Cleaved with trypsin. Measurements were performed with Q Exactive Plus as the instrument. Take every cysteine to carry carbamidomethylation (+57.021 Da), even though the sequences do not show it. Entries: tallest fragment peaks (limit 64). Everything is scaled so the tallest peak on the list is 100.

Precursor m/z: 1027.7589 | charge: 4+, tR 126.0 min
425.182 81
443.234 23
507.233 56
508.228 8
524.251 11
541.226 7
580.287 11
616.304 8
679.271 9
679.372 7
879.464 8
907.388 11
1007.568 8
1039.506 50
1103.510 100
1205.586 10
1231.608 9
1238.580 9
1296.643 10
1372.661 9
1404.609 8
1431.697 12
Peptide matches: {"YNFVTPLTHMVVTKPEGQEQFQVAEKPVEVGDGM(ox)QR with an M+3 precursor": "35%", "YNFVTPLTHMVVTKPEGQ(deam)EQFQVAEKPVEVGDGM(ox)QR with an M+2 precursor": "10%", "YNFVTPLTHMVVTKPEGQEQ(deam)FQVAEKPVEVGDGM(ox)QR with an M+2 precursor": "10%", "YNFVTPLTHMVVTKPEGQEQFQ(deam)VAEKPVEVGDGM(ox)QR with an M+2 precursor": "5%", "something unlisted": "40%"}
Observed mass: 4107.006 Da (M+3 peak)
Peak identities for the first candidate: 425.182 b3, 443.234 y4-CH4SO, 507.233 y4, 524.251 b4, 541.226 int PEGQE, 580.287 int PLTHM, 616.304 y11++, 679.271 y6, 907.388 y8, 1103.510 y10, 1231.608 y11, 1296.643 y12-CH4SO, 1431.697 y13